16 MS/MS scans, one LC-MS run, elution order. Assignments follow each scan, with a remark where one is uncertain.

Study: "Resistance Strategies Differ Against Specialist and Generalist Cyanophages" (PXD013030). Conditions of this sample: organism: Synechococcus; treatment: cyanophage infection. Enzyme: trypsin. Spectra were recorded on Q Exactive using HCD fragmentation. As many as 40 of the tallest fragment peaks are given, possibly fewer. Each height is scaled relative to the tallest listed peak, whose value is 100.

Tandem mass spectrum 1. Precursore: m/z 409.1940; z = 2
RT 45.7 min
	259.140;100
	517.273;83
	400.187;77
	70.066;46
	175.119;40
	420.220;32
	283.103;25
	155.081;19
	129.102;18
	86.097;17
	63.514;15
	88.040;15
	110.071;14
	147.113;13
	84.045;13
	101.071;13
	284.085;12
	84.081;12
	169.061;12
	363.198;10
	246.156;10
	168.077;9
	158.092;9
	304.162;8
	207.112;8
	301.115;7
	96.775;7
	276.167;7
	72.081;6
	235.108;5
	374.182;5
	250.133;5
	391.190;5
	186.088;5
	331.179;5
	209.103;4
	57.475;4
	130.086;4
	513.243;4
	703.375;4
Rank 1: QGDPGSTR
Confidence: 99%
Alternative assignments: none
Intensity explained: 76%
Measured neutral mass: 816.373 Da
Annotation:
70.066 → immonium P
84.045 → immonium Q-NH3
88.040 → immonium D
101.071 → a1
155.081 → int. PG
158.092 → a2
168.077 → b2-H2O
169.061 → b2-NH3
175.119 → y1
186.088 → b2
250.133 → y5-H2O²⁺
259.140 → y5²⁺
276.167 → y2
283.103 → b3-H2O
284.085 → b3-NH3
301.115 → b3
363.198 → y3
400.187 → precursor-H2O²⁺
420.220 → y4
517.273 → y5

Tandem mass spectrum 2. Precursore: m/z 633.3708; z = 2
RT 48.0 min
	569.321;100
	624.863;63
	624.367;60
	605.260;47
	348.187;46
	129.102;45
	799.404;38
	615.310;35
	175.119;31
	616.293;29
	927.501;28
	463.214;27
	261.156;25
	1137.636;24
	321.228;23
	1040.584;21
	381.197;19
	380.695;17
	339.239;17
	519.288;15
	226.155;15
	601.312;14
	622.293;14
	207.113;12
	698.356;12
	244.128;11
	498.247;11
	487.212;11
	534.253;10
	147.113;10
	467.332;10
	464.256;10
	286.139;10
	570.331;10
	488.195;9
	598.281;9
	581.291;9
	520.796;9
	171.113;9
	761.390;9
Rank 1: KPLKTEGHLSR
Confidence: 99%
Alternative assignments: none
Intensity explained: 50%
Measured neutral mass: 1264.727 Da
Annotation:
175.119 → y1
226.155 → b2
321.228 → b3-H2O
339.239 → b3
464.256 → y8²⁺
467.332 → b4
520.796 → y9²⁺
569.321 → y5
624.367 → precursor-H2O²⁺
624.863 → precursor-H2O²⁺ M+1
698.356 → y6
799.404 → y7
927.501 → y8
1040.584 → y9
1137.636 → y10

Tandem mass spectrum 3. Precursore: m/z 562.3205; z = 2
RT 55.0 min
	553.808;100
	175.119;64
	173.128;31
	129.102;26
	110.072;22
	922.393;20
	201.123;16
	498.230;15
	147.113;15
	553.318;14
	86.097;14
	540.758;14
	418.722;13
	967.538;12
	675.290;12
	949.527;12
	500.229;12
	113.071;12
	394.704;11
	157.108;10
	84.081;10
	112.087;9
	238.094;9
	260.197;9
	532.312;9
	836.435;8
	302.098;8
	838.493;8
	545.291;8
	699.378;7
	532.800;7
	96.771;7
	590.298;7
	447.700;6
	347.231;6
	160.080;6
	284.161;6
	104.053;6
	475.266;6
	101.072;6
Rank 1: REQVVSHLR
Confidence: 99%
Alternative assignments: none
Intensity explained: 52%
Measured neutral mass: 1122.626 Da
Annotation:
86.097 → immonium L/I
101.072 → immonium Q
110.072 → immonium H
112.087 → immonium R-NH3
157.108 → y1-H2O
175.119 → y1
418.722 → b7²⁺
475.266 → b8²⁺
553.318 → precursor-H2O²⁺
553.808 → precursor-NH3²⁺
699.378 → b6
836.435 → b7
838.493 → y7
949.527 → b8
967.538 → y8

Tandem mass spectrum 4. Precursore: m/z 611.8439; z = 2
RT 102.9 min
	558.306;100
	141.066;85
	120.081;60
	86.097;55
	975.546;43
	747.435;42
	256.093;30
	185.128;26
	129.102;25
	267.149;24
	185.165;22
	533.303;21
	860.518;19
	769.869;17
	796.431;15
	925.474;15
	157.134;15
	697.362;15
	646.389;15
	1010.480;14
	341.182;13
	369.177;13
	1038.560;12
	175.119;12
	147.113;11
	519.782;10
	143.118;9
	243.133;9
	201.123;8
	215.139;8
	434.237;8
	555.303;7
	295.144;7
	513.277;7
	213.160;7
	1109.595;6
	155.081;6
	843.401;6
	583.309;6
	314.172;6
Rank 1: IALEVAQHVDK
Confidence: 99%
Alternative assignments: none
Intensity explained: 26%
Measured neutral mass: 1221.673 Da
Annotation:
86.097 → immonium L/I
129.102 → y1-H2O
147.113 → y1
157.134 → a2
185.128 → b2
314.172 → int. ALE
519.782 → y9²⁺
555.303 → y10²⁺
697.362 → y6
796.431 → y7
925.474 → y8
1038.560 → y9
1109.595 → y10

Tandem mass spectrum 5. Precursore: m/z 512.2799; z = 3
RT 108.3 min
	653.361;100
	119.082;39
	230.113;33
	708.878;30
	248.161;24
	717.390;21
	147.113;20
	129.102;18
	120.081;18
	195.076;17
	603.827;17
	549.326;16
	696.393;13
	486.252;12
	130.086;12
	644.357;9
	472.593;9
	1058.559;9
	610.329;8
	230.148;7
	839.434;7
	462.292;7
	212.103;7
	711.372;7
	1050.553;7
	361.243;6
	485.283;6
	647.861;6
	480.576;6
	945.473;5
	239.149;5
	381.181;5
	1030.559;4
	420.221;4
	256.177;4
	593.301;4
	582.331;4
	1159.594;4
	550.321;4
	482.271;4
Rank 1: TQVRPEQFSTLTK
Confidence: 99%
Alternative assignments: none
Intensity explained: 75%
Measured neutral mass: 1533.818 Da
Annotation:
120.081 → immonium F
129.102 → y1-H2O
130.086 → y1-NH3
147.113 → y1
212.103 → b2-H2O
230.113 → b2
230.148 → y2-H2O
248.161 → y2
256.177 → int. VR
361.243 → y3
420.221 → b7²⁺
462.292 → y4
482.271 → int. VRPE
485.283 → b4
549.326 → y5
582.331 → b5
603.827 → y10²⁺
644.357 → y11-H2O²⁺
653.361 → y11²⁺
696.393 → y6
708.878 → y12-NH3²⁺
711.372 → b6
717.390 → y12²⁺
839.434 → b7
1050.553 → y9

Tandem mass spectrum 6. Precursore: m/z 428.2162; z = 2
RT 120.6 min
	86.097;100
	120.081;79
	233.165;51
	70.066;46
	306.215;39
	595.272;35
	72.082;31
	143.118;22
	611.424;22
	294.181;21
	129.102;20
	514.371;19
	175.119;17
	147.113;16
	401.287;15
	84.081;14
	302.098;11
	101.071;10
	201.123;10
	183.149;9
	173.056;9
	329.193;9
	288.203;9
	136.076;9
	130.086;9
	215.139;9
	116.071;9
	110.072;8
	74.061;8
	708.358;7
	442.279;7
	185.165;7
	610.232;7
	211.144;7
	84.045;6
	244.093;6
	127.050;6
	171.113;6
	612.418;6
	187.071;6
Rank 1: FIGEDFK
Confidence: 95%
Alternative assignments: none
Intensity explained: 55%
Measured neutral mass: 854.418 Da
Annotation:
84.045 → immonium E-H2O
84.081 → immonium K-NH3
86.097 → immonium L/I
120.081 → immonium F
129.102 → y1-H2O
130.086 → y1-NH3
143.118 → int. IG-CO
147.113 → y1
171.113 → int. IG
187.071 → int. GE
233.165 → a2
294.181 → y2
302.098 → int. GED
595.272 → y5
708.358 → y6

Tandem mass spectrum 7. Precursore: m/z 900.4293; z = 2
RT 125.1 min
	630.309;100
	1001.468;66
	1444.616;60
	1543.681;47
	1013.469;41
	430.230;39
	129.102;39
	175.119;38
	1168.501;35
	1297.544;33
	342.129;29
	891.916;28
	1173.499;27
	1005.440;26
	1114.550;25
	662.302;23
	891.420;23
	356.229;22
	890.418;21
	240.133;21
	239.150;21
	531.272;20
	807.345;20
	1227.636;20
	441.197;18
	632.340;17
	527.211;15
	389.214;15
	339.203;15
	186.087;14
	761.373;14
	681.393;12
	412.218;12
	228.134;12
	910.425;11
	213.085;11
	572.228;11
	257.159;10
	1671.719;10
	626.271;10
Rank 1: KQVFEYDEVMNNQR
Confidence: 99%
Alternative assignments: none
Intensity explained: 47%
Measured neutral mass: 1798.844 Da
Annotation:
175.119 → y1
228.134 → int. QV
239.150 → b2-H2O
240.133 → b2-NH3
257.159 → b2
339.203 → b3-NH3
356.229 → b3
632.340 → b5
662.302 → y5
761.373 → y6
890.418 → y7
891.420 → precursor-H2O²⁺
891.916 → precursor-NH3²⁺
910.425 → b7
1005.440 → y8
1168.501 → y9
1297.544 → y10
1444.616 → y11
1543.681 → y12
1671.719 → y13

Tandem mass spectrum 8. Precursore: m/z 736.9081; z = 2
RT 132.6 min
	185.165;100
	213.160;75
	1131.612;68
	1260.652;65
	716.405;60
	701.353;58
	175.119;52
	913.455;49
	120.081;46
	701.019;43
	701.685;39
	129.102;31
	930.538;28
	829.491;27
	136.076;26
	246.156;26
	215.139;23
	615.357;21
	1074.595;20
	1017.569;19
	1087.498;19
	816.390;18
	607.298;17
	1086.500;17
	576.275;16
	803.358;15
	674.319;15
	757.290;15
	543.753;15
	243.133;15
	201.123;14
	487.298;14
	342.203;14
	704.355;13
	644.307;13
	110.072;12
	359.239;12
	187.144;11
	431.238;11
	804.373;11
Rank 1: VLEGGSTLTQQIAR
Confidence: 99%
Alternative assignments: none
Intensity explained: 56%
Measured neutral mass: 1471.802 Da
Annotation:
175.119 → y1
185.165 → a2
187.144 → int. TL-CO
213.160 → b2
215.139 → int. TL
243.133 → int. LE
246.156 → y2
342.203 → b3
359.239 → y3
487.298 → y4
615.357 → y5
716.405 → y6
829.491 → y7
930.538 → y8
1017.569 → y9
1074.595 → y10
1131.612 → y11
1260.652 → y12

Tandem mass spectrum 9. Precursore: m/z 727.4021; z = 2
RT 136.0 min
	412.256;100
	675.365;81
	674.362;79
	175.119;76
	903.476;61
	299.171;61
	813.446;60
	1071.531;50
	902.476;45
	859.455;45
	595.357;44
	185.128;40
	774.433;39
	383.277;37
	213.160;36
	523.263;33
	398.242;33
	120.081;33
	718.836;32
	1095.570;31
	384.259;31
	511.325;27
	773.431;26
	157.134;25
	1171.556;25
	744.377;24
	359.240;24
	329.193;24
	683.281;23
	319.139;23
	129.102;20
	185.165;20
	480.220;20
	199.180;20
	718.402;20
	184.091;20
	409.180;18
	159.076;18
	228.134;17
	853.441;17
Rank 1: LLRPDEEIELAR
Confidence: 90%
Alternative assignments: none
Intensity explained: 25%
Measured neutral mass: 1452.790 Da
Annotation:
175.119 → y1
199.180 → a2
359.240 → y3
383.277 → b3
595.357 → b5
718.402 → precursor-H2O²⁺
853.441 → b7
859.455 → y7
1071.531 → y9
1095.570 → b9

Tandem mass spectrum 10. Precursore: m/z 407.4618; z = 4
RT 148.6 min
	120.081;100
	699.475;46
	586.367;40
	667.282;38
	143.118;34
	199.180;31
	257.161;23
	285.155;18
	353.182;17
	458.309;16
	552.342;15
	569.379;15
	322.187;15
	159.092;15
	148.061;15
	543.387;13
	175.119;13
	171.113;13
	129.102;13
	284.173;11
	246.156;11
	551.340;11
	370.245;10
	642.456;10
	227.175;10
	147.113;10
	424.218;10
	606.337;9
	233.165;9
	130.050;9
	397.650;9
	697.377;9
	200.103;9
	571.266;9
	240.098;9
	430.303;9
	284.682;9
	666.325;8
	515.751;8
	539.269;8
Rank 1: GGGILAQWM[Oxidation]LYHHK
Confidence: 45%
Alternative assignments: GGGIIAQWM[Oxidation]LYHHK (confidence 45%)
Measured neutral mass: 1625.818 Da
Annotation for the first candidate:
129.102 → y1-H2O
147.113 → y1
159.092 → immonium W
257.161 → a4
284.173 → y2
285.155 → b4
515.751 → y7²⁺
571.266 → y8-NH3²⁺
697.377 → y5

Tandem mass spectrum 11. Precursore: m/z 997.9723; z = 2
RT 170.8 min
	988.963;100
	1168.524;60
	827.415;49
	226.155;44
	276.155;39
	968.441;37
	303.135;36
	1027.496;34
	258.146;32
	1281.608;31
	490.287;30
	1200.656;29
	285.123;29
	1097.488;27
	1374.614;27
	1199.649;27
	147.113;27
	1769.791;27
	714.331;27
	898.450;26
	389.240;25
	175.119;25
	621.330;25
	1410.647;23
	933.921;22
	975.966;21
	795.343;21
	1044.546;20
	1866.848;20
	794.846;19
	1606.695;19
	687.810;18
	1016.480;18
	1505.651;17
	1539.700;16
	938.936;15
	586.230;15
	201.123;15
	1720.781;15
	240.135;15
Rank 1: KPTEEEIAESMEMTIEK
Confidence: 99%
Alternative assignments: none
Intensity explained: 75%
Measured neutral mass: 1993.930 Da
Annotation:
147.113 → y1
226.155 → b2
258.146 → y2-H2O
276.155 → y2
389.240 → y3
490.287 → y4
621.330 → y5
687.810 → b12²⁺
714.331 → b6
794.846 → b14-H2O²⁺
795.343 → b14-NH3²⁺
827.415 → b7
898.450 → b8
933.921 → y16²⁺
968.441 → y8
988.963 → precursor-H2O²⁺
1027.496 → b9
1097.488 → y9
1168.524 → y10
1281.608 → y11
1374.614 → b12
1410.647 → y12
1505.651 → b13
1539.700 → y13
1606.695 → b14
1769.791 → y15
1866.848 → y16

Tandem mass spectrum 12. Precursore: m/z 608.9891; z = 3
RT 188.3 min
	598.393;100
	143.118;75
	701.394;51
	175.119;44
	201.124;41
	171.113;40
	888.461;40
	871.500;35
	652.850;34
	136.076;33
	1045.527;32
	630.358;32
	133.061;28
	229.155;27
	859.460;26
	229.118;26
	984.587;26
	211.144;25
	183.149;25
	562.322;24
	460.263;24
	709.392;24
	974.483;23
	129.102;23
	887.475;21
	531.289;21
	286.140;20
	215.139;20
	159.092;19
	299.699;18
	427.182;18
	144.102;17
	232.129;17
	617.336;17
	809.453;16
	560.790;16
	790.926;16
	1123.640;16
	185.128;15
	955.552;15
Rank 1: GDLGVEMPAEEVPLLQK
Confidence: 90%
Alternative assignments: none
Intensity explained: 19%
Measured neutral mass: 1823.945 Da
Annotation:
129.102 → y1-H2O
286.140 → b3
299.699 → y5²⁺
562.322 → y10²⁺
598.393 → y5
955.552 → y8
1123.640 → y10

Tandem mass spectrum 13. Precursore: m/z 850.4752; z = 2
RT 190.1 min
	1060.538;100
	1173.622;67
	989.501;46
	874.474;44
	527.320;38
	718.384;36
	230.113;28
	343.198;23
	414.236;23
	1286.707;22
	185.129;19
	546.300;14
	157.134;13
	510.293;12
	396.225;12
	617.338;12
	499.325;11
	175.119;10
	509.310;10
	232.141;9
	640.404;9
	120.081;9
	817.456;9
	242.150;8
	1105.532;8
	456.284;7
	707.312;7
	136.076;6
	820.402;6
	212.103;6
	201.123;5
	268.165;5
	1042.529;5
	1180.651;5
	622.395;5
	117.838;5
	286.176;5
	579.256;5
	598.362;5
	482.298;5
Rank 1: AITQLIADGVTASNLGR
Confidence: 99%
Alternative assignments: none
Intensity explained: 91%
Measured neutral mass: 1698.936 Da
Annotation:
157.134 → a2
175.119 → y1
185.129 → b2
201.123 → int. VT
212.103 → int. TQ-H2O
230.113 → int. TQ
232.141 → y2
242.150 → int. QL
268.165 → b3-H2O
286.176 → b3
343.198 → int. ITQ
396.225 → b4-H2O
414.236 → b4
456.284 → int. ITQL
499.325 → a5
509.310 → b5-H2O
510.293 → b5-NH3
527.320 → b5
546.300 → y5
617.338 → y6
622.395 → b6-H2O
640.404 → b6
718.384 → y7
817.456 → y8
874.474 → y9
989.501 → y10
1042.529 → y11-H2O
1060.538 → y11
1173.622 → y12
1286.707 → y13

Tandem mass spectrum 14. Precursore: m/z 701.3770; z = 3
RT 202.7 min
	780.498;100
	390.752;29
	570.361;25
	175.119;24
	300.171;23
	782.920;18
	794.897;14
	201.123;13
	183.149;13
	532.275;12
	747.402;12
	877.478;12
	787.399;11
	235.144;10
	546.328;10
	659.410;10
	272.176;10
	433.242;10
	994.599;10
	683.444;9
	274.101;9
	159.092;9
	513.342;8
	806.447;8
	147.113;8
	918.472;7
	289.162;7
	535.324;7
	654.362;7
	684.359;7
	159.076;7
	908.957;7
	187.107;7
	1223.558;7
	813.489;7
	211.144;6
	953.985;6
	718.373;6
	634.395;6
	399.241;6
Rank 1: LWVSSVDYSADVPLGPGIVK
Confidence: 99%
Alternative assignments: none
Intensity explained: 58%
Measured neutral mass: 2101.109 Da
Annotation:
147.113 → y1
159.076 → int. SA
159.092 → immonium W
183.149 → int. PL-CO
187.107 → int. VS
211.144 → int. PL
272.176 → a2
300.171 → b2
390.752 → y8²⁺
399.241 → b3
513.342 → y5
535.324 → int. PLGPGI
570.361 → y6
654.362 → b6-H2O
683.444 → y7
780.498 → y8
787.399 → b7
994.599 → y10
1223.558 → b11

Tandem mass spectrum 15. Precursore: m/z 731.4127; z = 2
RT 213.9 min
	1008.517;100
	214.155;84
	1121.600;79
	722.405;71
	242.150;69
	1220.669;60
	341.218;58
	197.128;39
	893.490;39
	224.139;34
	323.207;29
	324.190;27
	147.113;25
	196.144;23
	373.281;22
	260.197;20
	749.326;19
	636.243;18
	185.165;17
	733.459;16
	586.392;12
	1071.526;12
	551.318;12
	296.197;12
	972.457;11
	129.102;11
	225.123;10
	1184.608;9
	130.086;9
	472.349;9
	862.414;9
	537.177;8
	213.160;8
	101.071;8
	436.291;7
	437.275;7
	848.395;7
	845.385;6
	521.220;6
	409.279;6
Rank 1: QLVIDC[Carbamidomethyl]FNVLLK
Confidence: 99%
Alternative assignments: none
Intensity explained: 86%
Measured neutral mass: 1460.811 Da
Annotation:
101.071 → a1
129.102 → y1-H2O
130.086 → y1-NH3
147.113 → y1
185.165 → int. LV-CO
213.160 → int. LV
214.155 → a2
224.139 → b2-H2O
225.123 → b2-NH3
242.150 → b2
260.197 → y2
323.207 → b3-H2O
324.190 → b3-NH3
341.218 → b3
373.281 → y3
436.291 → b4-H2O
437.275 → b4-NH3
472.349 → y4
521.220 → int. C[Carbamidomethyl]FNV
537.177 → int. DC[Carbamidomethyl]FN
551.318 → b5-H2O
586.392 → y5
722.405 → precursor-H2O²⁺
733.459 → y6
893.490 → y7
972.457 → b8-H2O
1008.517 → y8
1071.526 → b9-H2O
1121.600 → y9
1184.608 → b10-H2O
1220.669 → y10

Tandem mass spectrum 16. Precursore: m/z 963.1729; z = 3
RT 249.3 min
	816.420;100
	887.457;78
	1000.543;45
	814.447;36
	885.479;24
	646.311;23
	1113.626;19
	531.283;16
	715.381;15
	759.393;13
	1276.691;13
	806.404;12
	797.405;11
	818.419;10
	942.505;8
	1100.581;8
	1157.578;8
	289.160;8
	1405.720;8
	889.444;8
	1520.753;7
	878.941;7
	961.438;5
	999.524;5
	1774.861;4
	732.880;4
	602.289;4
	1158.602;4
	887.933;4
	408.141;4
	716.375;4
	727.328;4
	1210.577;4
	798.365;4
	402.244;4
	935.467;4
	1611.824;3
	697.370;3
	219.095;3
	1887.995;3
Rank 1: HITYSLVAGGTGPLDEYLIAGLDEINR
Confidence: 99%
Alternative assignments: none
Intensity explained: 91%
Measured neutral mass: 2886.497 Da
Annotation:
289.160 → y2
402.244 → y3
408.141 → int. DEY
531.283 → y4
602.289 → b5
646.311 → y5
697.370 → b6-H2O
715.381 → b6
732.880 → b15-H2O²⁺
759.393 → y6
797.405 → b16-H2O²⁺
806.404 → b16²⁺
814.447 → b7
816.420 → y7
878.941 → b17-H2O²⁺
885.479 → b8
887.457 → y8
887.933 → b17²⁺
935.467 → b18-H2O²⁺
942.505 → b9
999.524 → b10
1000.543 → y9
1100.581 → b11
1113.626 → y10
1157.578 → b12
1276.691 → y11
1405.720 → y12
1520.753 → y13
1611.824 → b16
1774.861 → b17